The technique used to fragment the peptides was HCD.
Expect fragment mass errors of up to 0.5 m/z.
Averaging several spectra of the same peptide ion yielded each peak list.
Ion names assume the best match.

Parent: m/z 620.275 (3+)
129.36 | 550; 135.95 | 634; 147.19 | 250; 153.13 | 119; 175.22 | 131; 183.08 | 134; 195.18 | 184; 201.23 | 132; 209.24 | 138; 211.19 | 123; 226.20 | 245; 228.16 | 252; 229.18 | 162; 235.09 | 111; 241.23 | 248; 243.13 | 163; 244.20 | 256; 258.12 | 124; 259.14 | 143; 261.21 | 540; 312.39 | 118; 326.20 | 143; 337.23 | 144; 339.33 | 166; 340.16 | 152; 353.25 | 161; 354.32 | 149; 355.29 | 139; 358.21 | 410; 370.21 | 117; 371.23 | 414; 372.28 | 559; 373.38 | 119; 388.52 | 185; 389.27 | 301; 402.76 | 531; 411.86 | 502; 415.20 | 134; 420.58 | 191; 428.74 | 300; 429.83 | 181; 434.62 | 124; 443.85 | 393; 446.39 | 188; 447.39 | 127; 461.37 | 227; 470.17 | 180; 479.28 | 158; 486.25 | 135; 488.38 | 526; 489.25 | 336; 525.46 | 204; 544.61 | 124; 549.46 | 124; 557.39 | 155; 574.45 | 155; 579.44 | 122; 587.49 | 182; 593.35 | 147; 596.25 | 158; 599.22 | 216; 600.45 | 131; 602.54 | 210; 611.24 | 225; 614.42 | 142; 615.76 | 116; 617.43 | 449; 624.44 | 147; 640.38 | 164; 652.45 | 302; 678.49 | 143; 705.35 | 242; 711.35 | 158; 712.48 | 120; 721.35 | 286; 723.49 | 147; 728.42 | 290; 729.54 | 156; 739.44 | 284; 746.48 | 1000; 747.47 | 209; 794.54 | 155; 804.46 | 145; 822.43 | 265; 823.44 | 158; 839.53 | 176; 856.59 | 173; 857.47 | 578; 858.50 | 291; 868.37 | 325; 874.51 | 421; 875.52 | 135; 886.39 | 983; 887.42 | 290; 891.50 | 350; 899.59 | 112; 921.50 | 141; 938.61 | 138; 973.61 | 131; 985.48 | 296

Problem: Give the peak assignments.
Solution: y1+ 147.19, y2+ 261.21, y3+ 389.27, y4+ 488.38, y5+ 617.43, y6+ 746.48, y7+ 874.51, y8+ 973.61, b3+ 358.21, b5+ 652.45, b6+ 739.44, b6++ 370.21, b7+ 886.39, b7++ 443.85, b8+ 985.48, b9++ 557.39, y2-NH3+ 244.20, y3-H2O+ 371.23, y6-H2O+ 728.42, b6-H2O+ 721.35, y6-H2O+ isotope 729.54, y6+ isotope 747.47, y7+ isotope 875.52, b7+ isotope 887.42

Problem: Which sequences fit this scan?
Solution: YGHMYSM[+15.9949]VQEEVQNK [99%]